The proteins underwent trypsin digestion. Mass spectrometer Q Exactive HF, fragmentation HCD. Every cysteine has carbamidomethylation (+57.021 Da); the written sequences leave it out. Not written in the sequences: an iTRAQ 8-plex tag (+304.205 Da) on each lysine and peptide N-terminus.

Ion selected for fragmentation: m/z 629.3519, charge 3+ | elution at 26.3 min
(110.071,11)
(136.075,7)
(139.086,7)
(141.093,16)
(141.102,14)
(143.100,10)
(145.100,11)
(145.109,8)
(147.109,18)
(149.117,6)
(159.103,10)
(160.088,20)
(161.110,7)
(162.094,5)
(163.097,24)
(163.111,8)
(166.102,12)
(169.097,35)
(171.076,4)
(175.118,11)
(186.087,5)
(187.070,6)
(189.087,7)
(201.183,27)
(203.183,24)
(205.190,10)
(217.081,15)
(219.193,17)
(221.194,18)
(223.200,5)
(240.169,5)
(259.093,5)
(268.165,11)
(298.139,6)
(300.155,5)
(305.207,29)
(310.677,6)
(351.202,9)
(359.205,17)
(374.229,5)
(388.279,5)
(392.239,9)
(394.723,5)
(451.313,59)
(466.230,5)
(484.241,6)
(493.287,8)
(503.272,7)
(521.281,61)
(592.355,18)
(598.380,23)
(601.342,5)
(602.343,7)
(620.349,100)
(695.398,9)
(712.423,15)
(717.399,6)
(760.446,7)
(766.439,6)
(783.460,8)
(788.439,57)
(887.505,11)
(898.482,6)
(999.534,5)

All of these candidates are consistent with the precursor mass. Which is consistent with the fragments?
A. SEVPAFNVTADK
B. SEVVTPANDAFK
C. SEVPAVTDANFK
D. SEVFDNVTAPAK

C, namely SEVPAVTDANFK.

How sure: firm, 99%
Ion assignments:
int. PA-CO: 141.102
int. PA: 169.097
int. AN: 186.087
int. DA: 187.070
int. TD: 217.081
int. VPA: 268.165
whole tag: 305.207
b1: 392.239
y1: 451.313
a2: 493.287
b2-H2O: 503.272
b2: 521.281
a3: 592.355
y2: 598.380
b3-H2O: 602.343
b3: 620.349
y3-NH3: 695.398
y3: 712.423
b4: 717.399
a5: 760.446
y4-NH3: 766.439
y4: 783.460
b5: 788.439
b6: 887.505
y5: 898.482
y6: 999.534